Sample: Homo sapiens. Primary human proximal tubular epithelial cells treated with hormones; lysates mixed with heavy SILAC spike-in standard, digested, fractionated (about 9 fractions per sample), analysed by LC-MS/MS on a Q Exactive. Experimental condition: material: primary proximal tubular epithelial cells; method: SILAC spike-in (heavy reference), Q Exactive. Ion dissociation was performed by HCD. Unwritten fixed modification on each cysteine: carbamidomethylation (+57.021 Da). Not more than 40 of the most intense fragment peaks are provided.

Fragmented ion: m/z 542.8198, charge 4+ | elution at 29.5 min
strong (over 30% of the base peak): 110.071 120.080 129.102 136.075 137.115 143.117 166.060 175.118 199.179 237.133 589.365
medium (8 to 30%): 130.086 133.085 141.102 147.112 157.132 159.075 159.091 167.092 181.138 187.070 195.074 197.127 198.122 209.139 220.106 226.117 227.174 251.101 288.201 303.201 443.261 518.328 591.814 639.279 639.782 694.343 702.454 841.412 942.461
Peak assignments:
147.112  y1
303.201  y3
518.328  y5
589.365  y6
197.127  y6+++
702.454  y7
237.133  b2
129.102  y1-H2O
130.086  y1-NH3
209.139  a2
443.261  internal KISN
110.071  imm(H)
120.080  imm(F)
Peptide call: VHKISNVNKALDFIASKGVK
P(correct): 90%
Not ruled out: none found
Mods: none
Precursor mass error: +1.1 ppm
Intensity explained: 45%
Protein match: Alpha-actinin-1 (ACTN1, P12814)
Position in protein: 87-106
Protein's organism: Homo sapiens
Measured neutral mass: 2167.250 Da
Order not shown by the fragments: V1-H2, K3-F13, S16-K17, G18-V19